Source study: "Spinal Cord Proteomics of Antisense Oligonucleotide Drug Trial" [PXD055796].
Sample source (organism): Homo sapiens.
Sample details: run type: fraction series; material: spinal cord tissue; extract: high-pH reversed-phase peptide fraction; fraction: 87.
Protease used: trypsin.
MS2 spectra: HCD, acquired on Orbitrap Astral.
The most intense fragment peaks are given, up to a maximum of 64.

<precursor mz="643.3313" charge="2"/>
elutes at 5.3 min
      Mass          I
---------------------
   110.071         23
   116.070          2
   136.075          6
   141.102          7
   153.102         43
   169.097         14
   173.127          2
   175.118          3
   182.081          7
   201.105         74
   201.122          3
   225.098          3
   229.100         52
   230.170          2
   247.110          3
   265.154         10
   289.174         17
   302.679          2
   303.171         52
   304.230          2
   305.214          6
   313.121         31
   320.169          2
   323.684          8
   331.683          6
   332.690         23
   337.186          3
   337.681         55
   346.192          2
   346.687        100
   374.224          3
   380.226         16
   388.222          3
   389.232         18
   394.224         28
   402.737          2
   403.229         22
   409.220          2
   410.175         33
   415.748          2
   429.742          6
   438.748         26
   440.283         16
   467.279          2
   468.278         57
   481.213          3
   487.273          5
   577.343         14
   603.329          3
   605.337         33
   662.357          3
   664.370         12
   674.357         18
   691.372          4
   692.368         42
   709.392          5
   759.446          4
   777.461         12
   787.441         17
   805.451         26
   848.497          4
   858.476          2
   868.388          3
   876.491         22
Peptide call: [+304.2071]-YHSLAPMY [0.99]
Modified residues: a TMTpro tag on the N-terminus
Chemical formula: C54[13C]7H89N11[15N]2O15S
Calculated mass: 1284.6497 Da
Error: -1.3 ppm
Share of listed intensity explained: 61%
Cleavages seen: 7 of 7
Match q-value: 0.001
Precursor neutral mass: 1284.648 Da
Order not shown by the fragments: none
Marked peaks:
Imm-H: 110.071
Imm-Y: 136.075
int(AP-CO): 141.102
int(AP): 169.097
int(SL-CO): 173.127
y1: 182.081
int(PM-CO): 201.105
int(SL): 201.122
int(HS): 225.098
int(PM): 229.100
intact tag: 305.214
y2: 313.121
b4-H2O^2: 394.224
b4^2: 403.229
int(HSLA): 409.220
y3: 410.175
b5-H2O^2: 429.742
b5^2: 438.748
a1: 440.283
b1: 468.278
y4: 481.213
b6^2: 487.273
a2: 577.343
b2: 605.337
a3: 664.370
b3-H2O: 674.357
b3: 692.368
a4: 777.461
b4-H2O: 787.441
b4: 805.451
a5: 848.497
b5-H2O: 858.476
b5: 876.491